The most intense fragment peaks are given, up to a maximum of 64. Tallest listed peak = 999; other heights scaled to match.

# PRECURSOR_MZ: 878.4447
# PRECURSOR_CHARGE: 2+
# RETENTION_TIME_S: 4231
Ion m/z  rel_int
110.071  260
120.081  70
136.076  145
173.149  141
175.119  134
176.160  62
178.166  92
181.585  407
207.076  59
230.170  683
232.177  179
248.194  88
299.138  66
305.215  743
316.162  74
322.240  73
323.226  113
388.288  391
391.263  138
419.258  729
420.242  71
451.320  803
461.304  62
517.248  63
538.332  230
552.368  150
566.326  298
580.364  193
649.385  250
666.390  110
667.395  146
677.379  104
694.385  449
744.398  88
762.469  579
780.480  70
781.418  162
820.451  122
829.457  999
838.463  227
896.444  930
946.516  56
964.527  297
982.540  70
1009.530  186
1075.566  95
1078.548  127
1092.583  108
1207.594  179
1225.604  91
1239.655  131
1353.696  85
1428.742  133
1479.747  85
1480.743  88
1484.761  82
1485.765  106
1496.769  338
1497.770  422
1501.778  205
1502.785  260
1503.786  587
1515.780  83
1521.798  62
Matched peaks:
- y1, 451.32
- y2, 580.36
- b1, 419.26
- b2, 566.33
- b3, 694.39
- b4, 781.42
- b5, 896.44
- b6, 1009.53
- y3-H3PO4, 649.39
- y4-H3PO4, 762.47
- y6-H3PO4, 964.53
- y7-H3PO4, 1092.58
- y8-H3PO4, 1239.66
- b7-H3PO4, 1078.55
- b8-H3PO4, 1207.59
- a1, 391.26
- a2, 538.33
- a3, 666.39
- parent-H3PO4++, 829.46
- immonium F, 120.08
- cleaved tag, 305.22
First choice: [TMTpro]-NFQSDIS[Phospho]EK[TMTpro] (99%)
Mods: a TMTpro tag on the N-terminus, phosphorylation on S7 and a TMTpro tag on K9
Calculated mass: 1754.8737 Da
Error: +0.6 ppm
Bond coverage: 8 of 8
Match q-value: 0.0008
From protein: Histone chaperone domain-containing protein (PF3D7_1140200, Q8IHW3)
Residues: 82-90
Precursor neutral mass: 1754.875 Da
Order not shown by the fragments: none

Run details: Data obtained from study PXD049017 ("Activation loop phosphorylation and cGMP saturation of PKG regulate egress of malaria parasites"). The sample was prepared from Plasmodium falciparum 3D7. Digestion of the proteins employed trypsin. Fragment spectra were generated by HCD and measured on Orbitrap Eclipse.